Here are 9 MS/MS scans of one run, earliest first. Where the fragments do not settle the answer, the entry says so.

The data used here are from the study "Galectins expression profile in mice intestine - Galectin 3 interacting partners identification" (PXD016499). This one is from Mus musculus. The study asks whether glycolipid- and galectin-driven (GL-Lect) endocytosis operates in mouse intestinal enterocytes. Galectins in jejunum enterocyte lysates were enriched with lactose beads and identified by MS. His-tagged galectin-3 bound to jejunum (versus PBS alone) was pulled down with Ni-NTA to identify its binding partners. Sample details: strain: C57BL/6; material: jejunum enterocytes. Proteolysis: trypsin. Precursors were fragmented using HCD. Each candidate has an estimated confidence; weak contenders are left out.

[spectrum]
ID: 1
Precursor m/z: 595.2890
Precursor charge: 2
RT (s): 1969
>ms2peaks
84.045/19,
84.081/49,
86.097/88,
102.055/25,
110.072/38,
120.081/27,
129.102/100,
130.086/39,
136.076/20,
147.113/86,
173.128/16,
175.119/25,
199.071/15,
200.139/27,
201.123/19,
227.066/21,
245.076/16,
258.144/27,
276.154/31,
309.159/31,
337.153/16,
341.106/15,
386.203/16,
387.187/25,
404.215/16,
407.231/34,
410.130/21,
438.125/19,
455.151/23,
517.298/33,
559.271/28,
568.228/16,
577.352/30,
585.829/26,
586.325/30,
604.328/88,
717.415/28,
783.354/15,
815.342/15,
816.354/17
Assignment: EDNNLSLQEK (prob. 99%)
Modified residues: none; Elemental formula: C48H80N14O21; Error: +1.0 ppm; Order taken from the database: E1-D2
Fragment assignments:
  84.045 imm E-18
  84.081 imm K-17
  86.097 imm L/I
  102.055 a1
  129.102 y1-18
  130.086 y1-17
  147.113 y1
  173.128 int LS-28
  201.123 int LS
  227.066 b2-18
  245.076 b2
  258.144 y2-18
  276.154 y2
  341.106 b3-18
  386.203 y3-18
  387.187 y3-17
  404.215 y3
  407.231 y7-18^2
  455.151 b4-18
  517.298 y4
  586.325 y5-18
  604.328 y5
  717.415 y6

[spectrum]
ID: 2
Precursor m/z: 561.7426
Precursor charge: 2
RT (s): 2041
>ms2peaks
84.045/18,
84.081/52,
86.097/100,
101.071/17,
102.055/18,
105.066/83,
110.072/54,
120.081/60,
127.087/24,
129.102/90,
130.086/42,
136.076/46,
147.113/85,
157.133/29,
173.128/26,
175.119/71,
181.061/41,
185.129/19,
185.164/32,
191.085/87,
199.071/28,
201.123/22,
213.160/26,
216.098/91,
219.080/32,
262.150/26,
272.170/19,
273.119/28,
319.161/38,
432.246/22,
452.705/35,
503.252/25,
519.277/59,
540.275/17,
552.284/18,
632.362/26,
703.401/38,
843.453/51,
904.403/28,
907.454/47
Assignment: M(ox)APEEDWTK (prob. 90%)
Modified residues: oxidation on M1; Elemental formula: C48H71N11O18S; Error: +0.6 ppm; Order taken from the database: M1-A2, P3-T8
Fragment assignments:
  84.045 imm E-18
  84.081 imm K-17
  102.055 imm E
  129.102 y1-18
  130.086 y1-17
  147.113 y1
  191.085 a2
  219.080 b2
  452.705 y7^2
  904.403 y7
Probable second peptide in the scan: SQGM(ox)ALSLGDK, charge 2, m/z 561.78; its peaks: b2 216.098, b3 273.119, y3 319.161, y4 432.246, y5 519.277, y6 632.362, y7 703.401, y9 907.454

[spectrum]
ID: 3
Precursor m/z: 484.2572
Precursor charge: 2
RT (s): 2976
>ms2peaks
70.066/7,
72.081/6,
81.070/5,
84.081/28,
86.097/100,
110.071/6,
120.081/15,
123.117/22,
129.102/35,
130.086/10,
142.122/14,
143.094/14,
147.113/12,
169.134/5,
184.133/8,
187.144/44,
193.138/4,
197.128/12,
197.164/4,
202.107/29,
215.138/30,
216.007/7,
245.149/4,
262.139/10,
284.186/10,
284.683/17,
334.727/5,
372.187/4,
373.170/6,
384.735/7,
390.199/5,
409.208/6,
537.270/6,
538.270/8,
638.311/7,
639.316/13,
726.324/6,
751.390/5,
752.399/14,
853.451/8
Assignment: KIWMFDK (prob. 99%)
Modified residues: none; Elemental formula: C47H70N10O10S; Error: +0.1 ppm; Order taken from the database: K1-I2, W3-M4
Fragment assignments:
  84.081 imm K-17
  86.097 imm L/I
  120.081 imm F
  129.102 y1-18
  130.086 y1-17
  147.113 y1
  262.139 y2
  409.208 y3
  726.324 y5

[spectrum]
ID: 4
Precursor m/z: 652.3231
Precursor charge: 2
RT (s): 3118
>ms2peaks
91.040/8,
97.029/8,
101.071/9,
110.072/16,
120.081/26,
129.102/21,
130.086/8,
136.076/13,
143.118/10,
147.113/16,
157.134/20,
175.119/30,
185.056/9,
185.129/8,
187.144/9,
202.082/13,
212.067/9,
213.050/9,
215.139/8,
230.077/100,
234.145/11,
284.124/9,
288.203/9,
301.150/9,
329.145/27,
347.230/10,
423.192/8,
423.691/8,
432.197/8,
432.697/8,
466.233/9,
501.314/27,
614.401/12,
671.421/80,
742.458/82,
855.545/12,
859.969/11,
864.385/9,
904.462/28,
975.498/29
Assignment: DNVAGEELELSK (prob. 99%)
Modified residues: none; Elemental formula: C54H90N14O23; Error: +1.0 ppm; Order taken from the database: D1-N2, G5-E9
Fragment assignments:
  129.102 y1-18
  130.086 y1-17
  147.113 y1
  202.082 a2
  212.067 b2-18
  213.050 b2-17
  230.077 b2
  234.145 y2
  301.150 a3
  329.145 b3
  347.230 y3
  904.462 y8
  975.498 y9

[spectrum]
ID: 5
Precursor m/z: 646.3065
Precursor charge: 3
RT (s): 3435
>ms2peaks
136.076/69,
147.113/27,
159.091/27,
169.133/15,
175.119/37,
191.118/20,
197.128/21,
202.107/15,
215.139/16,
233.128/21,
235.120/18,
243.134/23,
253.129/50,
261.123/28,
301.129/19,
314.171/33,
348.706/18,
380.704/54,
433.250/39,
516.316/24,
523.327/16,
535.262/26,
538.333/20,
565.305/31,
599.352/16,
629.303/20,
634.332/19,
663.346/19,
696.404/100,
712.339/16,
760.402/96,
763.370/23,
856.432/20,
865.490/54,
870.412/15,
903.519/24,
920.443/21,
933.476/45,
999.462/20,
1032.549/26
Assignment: GTFVHSTWTC(cam)PM(ox)EVLR (prob. 90%)
Modified residues: carbamidomethylation on C10 and oxidation on M12; Elemental formula: C85H129N23O25S2; Error: +0.3 ppm; Order taken from the database: G1-S6, T7-C10, E13-L15
Fragment assignments:
  159.091 imm W
  175.119 y1
  348.706 y6-64^2
  380.704 y6^2
  516.316 y4
  599.352 y5-64
  629.303 b6
  663.346 y5
  696.404 y6-64
  712.339 b7-18
  760.402 y6
  856.432 y7-64
  999.462 b9-18

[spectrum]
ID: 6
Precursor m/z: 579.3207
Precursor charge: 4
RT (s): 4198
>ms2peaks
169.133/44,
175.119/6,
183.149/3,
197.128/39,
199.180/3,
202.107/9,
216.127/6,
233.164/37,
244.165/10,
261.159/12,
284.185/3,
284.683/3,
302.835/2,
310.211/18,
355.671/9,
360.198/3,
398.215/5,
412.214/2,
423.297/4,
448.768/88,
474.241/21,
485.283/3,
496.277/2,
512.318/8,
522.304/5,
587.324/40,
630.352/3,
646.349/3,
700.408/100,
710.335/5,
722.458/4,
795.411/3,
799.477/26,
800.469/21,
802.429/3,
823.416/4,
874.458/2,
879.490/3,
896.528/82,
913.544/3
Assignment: LRELPLTADALTFAEVSKDPK (prob. 90%)
Modified residues: none; Elemental formula: C104H172N26O33; Error: -1.9 ppm; Order taken from the database: L1-L4, P5-L6, T7-A14, E15-D19, P20-K21
Fragment assignments:
  244.165 y2
  496.277 b9-18^2
  512.318 b4
  722.458 b6
  802.429 y7

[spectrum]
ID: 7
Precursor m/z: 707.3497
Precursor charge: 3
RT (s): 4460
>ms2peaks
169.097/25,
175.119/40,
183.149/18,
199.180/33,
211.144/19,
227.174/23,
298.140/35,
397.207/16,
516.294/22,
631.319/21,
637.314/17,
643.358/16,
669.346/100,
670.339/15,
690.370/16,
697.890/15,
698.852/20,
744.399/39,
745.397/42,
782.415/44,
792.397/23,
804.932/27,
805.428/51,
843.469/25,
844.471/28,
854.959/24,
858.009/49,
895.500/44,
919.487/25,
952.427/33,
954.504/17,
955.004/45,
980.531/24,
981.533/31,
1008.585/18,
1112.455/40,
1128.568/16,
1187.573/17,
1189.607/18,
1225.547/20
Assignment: RGSGPVDLLLC(cam)C(cam)GDFQAVR (prob. 90%)
Modified residues: carbamidomethylation on C11 and carbamidomethylation on C12; Elemental formula: C89H146N28O28S2; Error: -1.4 ppm; Order taken from the database: R1-L8, G13-V18
Fragment assignments:
  175.119 y1
  782.415 b8
  792.397 y7
  895.500 b9
  952.427 y8
  1008.585 b10
  1112.455 y9
  1225.547 y10
Probable second peptide in the scan: LPAEVSQAVELHVLDVAGNR, charge 3, m/z 706.38; its peaks: b2 211.144, y6 631.319, y7 744.399, y8 843.469, y9 980.531

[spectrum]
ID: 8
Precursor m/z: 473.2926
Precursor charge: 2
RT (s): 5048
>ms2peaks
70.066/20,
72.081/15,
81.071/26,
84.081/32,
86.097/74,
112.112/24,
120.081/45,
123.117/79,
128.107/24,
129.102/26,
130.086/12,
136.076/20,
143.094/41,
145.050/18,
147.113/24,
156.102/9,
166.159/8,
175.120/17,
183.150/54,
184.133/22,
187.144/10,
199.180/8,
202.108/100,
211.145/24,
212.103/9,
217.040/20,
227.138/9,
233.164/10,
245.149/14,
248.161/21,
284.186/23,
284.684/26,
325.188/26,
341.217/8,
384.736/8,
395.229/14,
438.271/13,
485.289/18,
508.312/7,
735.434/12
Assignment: LNPLFITK (prob. 65%); or LPNLFITK (prob. 35%)
The peaks leave doubt about the order of one residue pair.
Fragment assignments under the best match:
  70.066 imm P
  84.081 imm K-17
  86.097 imm L/I
  120.081 imm F
  129.102 y1-18
  130.086 y1-17
  147.113 y1
  248.161 y2
  325.188 b3
  438.271 b4
  508.312 y4

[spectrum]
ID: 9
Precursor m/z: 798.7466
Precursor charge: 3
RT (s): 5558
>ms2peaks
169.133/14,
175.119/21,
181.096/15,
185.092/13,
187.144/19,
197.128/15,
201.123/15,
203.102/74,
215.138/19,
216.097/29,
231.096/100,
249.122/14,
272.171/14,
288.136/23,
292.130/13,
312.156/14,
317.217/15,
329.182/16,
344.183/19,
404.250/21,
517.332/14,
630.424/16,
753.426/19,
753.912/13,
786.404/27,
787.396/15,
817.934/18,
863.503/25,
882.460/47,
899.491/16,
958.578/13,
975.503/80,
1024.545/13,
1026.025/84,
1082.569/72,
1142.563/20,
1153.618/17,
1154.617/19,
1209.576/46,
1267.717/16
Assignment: TELTWEEERDFGASLLLSGLK (prob. 99%)
Modified residues: none; Elemental formula: C107H168N26O36; Error: +2.7 ppm; Order taken from the database: T1-E2, E8-F11, G12-L15, G19-K21
Fragment assignments:
  187.144 int LT-28
  197.128 int LT-18
  201.123 int SL
  203.102 a2
  215.138 int LT
  216.097 int GAS
  231.096 b2
  288.136 int TW
  317.217 y3
  329.182 int GASL
  344.183 b3
  404.250 y4
  517.332 y5
  630.424 y6
  753.426 y14^2
  817.934 y15^2
  882.460 y16^2
  958.578 y10
  975.503 y17^2
  1026.025 y18^2
  1082.569 y19^2